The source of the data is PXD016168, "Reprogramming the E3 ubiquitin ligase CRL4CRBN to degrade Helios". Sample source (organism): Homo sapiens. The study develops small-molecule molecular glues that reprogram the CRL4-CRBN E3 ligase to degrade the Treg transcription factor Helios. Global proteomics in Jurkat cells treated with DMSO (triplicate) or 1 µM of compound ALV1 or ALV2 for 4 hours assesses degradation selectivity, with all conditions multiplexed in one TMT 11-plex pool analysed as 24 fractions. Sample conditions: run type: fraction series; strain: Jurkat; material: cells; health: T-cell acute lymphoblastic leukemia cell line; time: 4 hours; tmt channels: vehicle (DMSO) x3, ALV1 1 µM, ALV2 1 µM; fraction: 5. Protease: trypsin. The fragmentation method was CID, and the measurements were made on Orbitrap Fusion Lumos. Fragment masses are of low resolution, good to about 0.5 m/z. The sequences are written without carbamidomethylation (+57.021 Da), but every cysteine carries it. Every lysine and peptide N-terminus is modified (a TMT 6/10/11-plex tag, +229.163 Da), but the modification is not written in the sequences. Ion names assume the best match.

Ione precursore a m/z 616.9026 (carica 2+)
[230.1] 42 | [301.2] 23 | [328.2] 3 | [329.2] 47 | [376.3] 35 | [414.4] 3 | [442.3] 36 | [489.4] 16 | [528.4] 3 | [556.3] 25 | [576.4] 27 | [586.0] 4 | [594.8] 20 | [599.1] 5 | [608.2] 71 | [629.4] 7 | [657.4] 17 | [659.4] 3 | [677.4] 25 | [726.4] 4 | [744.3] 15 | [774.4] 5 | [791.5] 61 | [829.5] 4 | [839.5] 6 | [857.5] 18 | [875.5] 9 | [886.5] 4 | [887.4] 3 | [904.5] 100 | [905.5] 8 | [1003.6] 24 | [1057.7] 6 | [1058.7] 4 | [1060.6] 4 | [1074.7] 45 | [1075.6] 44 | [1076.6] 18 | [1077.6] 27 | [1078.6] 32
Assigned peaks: y1 +K (376.3); y2 +L (489.4); y3 +S (576.4); y4 +T (677.4); y5 +N (791.5); y6 +L (904.5); b1 +V (329.2); b2 +L (442.3); b3 +N (556.3); b4 +T (657.4); b5 +S (744.3); b6 +L (857.5); y4-H2O (659.4); y5-NH3 (774.4); y6-H2O (886.5); b5-H2O (726.4); b6-H2O (839.5); a1 (301.2); a2 (414.4); a3 (528.4); a4 (629.4); a6 (829.5); p-H2O++ (608.2); y6 isotope (905.5)
Candidate: VLNTSLK
Posterior probability: 99%
Molecular formula: C50[13C]8H103N11[15N]2O15
Error: +0.1 ppm
Bond coverage: 6 of 6
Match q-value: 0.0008
From protein: Gamma-interferon-inducible protein 16 (IFI16, Q16666)
Position in protein: 244-250
Organism: Homo sapiens